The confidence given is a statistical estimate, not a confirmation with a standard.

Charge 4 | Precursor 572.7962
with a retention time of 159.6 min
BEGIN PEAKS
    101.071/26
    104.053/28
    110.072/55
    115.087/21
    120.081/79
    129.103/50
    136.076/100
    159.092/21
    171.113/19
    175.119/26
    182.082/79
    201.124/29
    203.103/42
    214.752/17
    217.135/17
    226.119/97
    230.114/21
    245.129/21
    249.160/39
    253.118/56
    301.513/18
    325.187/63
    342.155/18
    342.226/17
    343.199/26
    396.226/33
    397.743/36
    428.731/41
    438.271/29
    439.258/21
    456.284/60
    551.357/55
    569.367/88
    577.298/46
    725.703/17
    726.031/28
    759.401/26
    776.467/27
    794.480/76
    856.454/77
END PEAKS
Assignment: IYDITK[+57.0215]FLDEHPGGEEVLR
Certainty: 15%
Next best: [+57.0215]-IYDITKFLDEHPGGEEVLR, 10%; IYDITKFLDEH[+57.0215]PGGEEVLR, 10%
The site of the modification is ambiguous.
Explained peaks for the leading candidate:
110.07: Imm-H
120.08: Imm-F
136.08: Imm-Y
175.12: y1
249.16: a2
428.73: y8++
725.70: y18+++
726.03: y18+++ isotope
759.40: y7
856.45: y8

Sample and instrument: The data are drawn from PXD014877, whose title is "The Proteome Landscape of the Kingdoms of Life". Sample details: organism: Gallus gallus; fraction: high-pH fraction 7. The proteins were cleaved with trypsin. Precursors were fragmented using HCD; instrument: Q Exactive.